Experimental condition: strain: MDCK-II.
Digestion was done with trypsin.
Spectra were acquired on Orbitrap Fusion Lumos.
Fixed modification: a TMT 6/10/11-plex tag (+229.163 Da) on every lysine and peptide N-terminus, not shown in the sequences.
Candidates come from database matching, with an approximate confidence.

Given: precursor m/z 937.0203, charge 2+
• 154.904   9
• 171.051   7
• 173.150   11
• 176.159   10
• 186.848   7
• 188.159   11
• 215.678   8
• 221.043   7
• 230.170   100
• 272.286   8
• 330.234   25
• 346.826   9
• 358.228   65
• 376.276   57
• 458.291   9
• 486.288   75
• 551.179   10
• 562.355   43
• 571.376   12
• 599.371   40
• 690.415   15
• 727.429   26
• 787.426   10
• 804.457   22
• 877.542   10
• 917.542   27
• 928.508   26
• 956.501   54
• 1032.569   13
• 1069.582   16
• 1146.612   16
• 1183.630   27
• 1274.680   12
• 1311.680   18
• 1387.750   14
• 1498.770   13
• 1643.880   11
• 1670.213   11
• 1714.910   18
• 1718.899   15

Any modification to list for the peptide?
None.

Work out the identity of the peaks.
[(230.170, "cleaved tag"), (330.234, "a1"), (358.228, "b1"), (376.276, "y1"), (458.291, "a2"), (486.288, "b2"), (562.355, "y2"), (571.376, "a3"), (599.371, "b3"), (690.415, "y3"), (727.429, "b4"), (787.426, "y4-NH3"), (804.457, "y4"), (917.542, "y5"), (928.508, "prec-NH3(2+)"), (956.501, "b6"), (1032.569, "y6"), (1069.582, "b7"), (1146.612, "y7"), (1183.630, "b8"), (1274.680, "y8"), (1311.680, "b9"), (1387.750, "y9")]

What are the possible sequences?
QQIQNDLNQWK [99%]

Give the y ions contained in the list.
y1, y2, y3, y4, y5, y6, y7, y8 and y9.